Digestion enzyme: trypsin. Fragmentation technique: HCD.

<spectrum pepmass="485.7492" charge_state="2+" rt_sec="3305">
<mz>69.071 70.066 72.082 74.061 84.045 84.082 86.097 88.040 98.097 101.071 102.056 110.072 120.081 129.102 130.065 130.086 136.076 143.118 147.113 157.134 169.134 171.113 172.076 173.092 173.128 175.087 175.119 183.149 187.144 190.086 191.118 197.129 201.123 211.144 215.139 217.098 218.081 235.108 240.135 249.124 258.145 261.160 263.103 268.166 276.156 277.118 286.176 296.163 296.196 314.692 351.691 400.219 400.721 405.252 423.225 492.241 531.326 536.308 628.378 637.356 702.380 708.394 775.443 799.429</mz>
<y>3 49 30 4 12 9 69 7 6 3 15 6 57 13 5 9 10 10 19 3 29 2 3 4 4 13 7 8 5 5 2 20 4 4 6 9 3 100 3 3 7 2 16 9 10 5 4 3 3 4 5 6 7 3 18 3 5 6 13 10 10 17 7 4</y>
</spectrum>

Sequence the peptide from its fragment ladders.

Converting the precursor at m/z 485.7492 (2+) to neutral mass gives 969.484 Da.

y ladder as read from the C-terminus, with water plus a proton (19.018) as the base:
y1 147.113: +128.095 = K
y2 276.156: +129.043 = E
y3 423.225: +147.069 = F
y4 536.308: +113.083 = L/I
y5 637.356: +101.048 = T
y6 708.394: +71.038 = A
Remaining mass between the last y ion and MH+: 262.10 = a gap, perhaps D + F, or M + M

Combined: [262.10 Da]ATLFEK. These steps give only the mass of each gap. Leu and Ile weigh the same, so both are written L.

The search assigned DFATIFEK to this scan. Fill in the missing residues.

DF accounts for the 262.10 gap (calc. 262.095).
Its calculated mass is 969.481 Da, and the precursor gives 969.484.

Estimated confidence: confident, 99%
Peak annotations:
- y1, 147.113
- y2, 276.156
- y3, 423.225
- y4, 536.308
- y5, 637.356
- y6, 708.394
- b2, 263.103
- y1-H2O, 129.102
- y1-NH3, 130.086
- y2-H2O, 258.145
- a1, 88.040
- a2, 235.108
- AT internal, 173.092
- TI-CO internal, 187.144
- TI-H2O internal, 197.129
- TI internal, 215.139
- FE-CO internal, 249.124
- IF internal, 261.160
- ATI-H2O internal, 268.166
- FE internal, 277.118
- ATI internal, 286.176
- immonium T, 74.061
- immonium E-H2O, 84.045
- immonium K-NH3, 84.082
- immonium L/I, 86.097
- immonium E, 102.056
- immonium F, 120.081